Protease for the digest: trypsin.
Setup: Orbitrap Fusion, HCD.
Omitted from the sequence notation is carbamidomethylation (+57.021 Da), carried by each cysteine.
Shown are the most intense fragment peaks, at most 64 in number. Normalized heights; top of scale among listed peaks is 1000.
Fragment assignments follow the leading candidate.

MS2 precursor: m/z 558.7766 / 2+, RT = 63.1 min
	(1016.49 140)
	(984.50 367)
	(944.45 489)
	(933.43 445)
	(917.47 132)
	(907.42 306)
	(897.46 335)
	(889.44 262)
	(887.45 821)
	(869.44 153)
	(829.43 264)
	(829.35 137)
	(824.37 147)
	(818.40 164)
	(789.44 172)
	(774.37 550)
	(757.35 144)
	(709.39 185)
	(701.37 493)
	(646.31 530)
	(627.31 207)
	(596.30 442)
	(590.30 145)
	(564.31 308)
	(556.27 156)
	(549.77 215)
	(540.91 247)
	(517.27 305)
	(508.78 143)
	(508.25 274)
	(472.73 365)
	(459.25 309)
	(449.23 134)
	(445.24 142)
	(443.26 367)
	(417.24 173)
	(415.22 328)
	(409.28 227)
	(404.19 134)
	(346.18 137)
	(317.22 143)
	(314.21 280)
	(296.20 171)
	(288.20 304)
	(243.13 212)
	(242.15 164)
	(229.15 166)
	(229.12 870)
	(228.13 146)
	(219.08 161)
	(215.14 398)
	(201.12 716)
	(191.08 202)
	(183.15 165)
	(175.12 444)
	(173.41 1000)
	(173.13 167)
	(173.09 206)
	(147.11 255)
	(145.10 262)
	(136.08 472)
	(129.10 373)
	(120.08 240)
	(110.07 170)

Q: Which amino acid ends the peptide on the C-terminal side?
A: Arginine, written R.

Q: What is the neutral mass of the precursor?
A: 1115.539 Da, obtained as 2 × (m/z − 1.00728).

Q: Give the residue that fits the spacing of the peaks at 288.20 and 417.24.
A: A residue mass of 129.04, that of glutamate (E), matches the observed gap of 129.04.

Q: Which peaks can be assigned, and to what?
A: 175.12 is y1 +R; 288.20 is y2 +L; 417.24 is y3 +E; 564.31 is y4 +F; 701.37 is y5 +H; 829.43 is y7 +GA; 415.22 is y7(2+); 944.45 is y8 +D; 472.73 is y8(2+); 508.25 is y9(2+) +A; 173.09 is b2 +TA; 829.35 is b8; 145.10 is a2; 549.77 is p-H2O(2+); 110.07 is imm H; 120.08 is imm F

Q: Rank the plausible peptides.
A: TADGAHFELR
Match confidence: very strong

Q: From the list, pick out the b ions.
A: b2 and b8.

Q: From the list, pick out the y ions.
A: y1, y2, y3, y4, y5, y7, y8 and y9.